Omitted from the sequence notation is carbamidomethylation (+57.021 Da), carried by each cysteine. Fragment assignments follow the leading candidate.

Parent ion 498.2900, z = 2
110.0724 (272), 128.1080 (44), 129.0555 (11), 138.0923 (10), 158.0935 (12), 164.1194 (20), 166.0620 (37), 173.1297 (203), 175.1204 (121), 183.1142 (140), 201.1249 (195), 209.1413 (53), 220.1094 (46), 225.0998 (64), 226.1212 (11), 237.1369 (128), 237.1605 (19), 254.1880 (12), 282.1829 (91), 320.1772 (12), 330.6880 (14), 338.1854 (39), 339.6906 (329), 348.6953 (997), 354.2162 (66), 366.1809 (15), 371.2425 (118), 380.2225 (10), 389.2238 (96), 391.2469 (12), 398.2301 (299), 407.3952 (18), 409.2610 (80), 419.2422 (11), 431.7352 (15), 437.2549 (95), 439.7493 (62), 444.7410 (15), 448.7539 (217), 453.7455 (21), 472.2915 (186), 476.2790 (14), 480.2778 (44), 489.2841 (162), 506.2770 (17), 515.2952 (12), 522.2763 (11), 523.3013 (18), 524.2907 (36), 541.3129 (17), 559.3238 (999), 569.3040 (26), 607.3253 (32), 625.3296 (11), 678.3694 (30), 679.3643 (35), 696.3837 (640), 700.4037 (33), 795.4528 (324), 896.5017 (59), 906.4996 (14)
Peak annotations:
- 559.3238: y5
- 348.6953: y6^2
- 696.3837: y6
- 339.6906: y6-H2O^2
- 795.4528: y7
- 398.2301: y7^2
- 110.0724: immonium H
- 448.7539: y8^2
- 173.1297: a2
- 201.1249: b2
- 472.2915: y4
- 489.2841: p-H2O^2
- 183.1142: b2-H2O
- 237.1369: int VH
- 175.1204: y1
- 371.2425: y3
- 389.2238: y7-H2O^2
- 437.2549: b4
- 282.1829: b3-H2O
- 409.2610: a4
- 354.2162: y3-NH3
- 225.0998: int HS
- 439.7493: y8-H2O^2
- 896.5017: y8
- 209.1413: int VH-CO
- 338.1854: int TVH
- 524.2907: b5
- 607.3253: b6-H2O
- 678.3694: y6-H2O
- 506.2770: b5-H2O
- 541.3129: y5-H2O
- 158.0935: y1-NH3
- 625.3296: b6
- 419.2422: b4-H2O
Possible sequences:
#1 VTVHSTPVR [99%]
Formula: C43H74N14O13
Precursor mass error: +9.5 ppm
Matched intensity: 92%
Organism: Homo sapiens
Order not fixed by the main ion series: P7-V8

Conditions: The sample is from Homo sapiens. The digestion used trypsin. Fragmentation was carried out by HCD.